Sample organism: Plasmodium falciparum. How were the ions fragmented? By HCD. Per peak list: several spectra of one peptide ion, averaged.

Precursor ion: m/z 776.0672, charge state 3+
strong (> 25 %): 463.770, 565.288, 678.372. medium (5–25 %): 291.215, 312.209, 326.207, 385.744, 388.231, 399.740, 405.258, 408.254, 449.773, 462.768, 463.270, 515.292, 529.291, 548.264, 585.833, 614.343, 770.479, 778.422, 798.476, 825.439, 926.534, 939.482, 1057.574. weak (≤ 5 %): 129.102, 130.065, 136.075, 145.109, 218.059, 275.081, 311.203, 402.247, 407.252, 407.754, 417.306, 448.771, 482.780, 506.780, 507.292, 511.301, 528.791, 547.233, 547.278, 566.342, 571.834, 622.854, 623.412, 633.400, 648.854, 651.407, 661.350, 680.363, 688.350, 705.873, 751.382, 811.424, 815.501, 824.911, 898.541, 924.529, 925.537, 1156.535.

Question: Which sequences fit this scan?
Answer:
- (itraq4)-K(itraq4)SFFQMLGC(cam)NFLC(cam)NK(itraq4) (confidence 99%)

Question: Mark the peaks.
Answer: intact tag at 145.109 | int(GC(cam)) at 218.059 | int(C(cam)N) at 275.081 | y1 at 291.215 | b3++ at 326.207 | y2-NH3 at 388.231 | b4++ at 399.740 | y2 at 405.258 | b1 at 417.306 | b5++ at 463.770 | b6++ at 529.291 | y3-H2O at 547.278 | y3-NH3 at 548.264 | y3 at 565.288 | b7++ at 585.833 | b8++ at 614.343 | a3 at 623.412 | b3-H2O at 633.400 | b3 at 651.407 | y4-NH3 at 661.350 | y4 at 678.372 | b10++ at 751.382 | a4 at 770.479 | b4 at 798.476 | b11++ at 824.911 | y5 at 825.439 | a5 at 898.541 | b5 at 926.534 | y6 at 939.482 | b6 at 1057.574 | y8 at 1156.535

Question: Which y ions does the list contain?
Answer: y1, y2, y3, y4, y5, y6 and y8.

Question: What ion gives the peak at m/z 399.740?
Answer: The peak at m/z 399.740 is the ion b4++, which here means the first 4 residues (KSFF), charge 2+.

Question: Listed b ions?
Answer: b1, b3, b4, b5, b6, b7, b8, b10 and b11.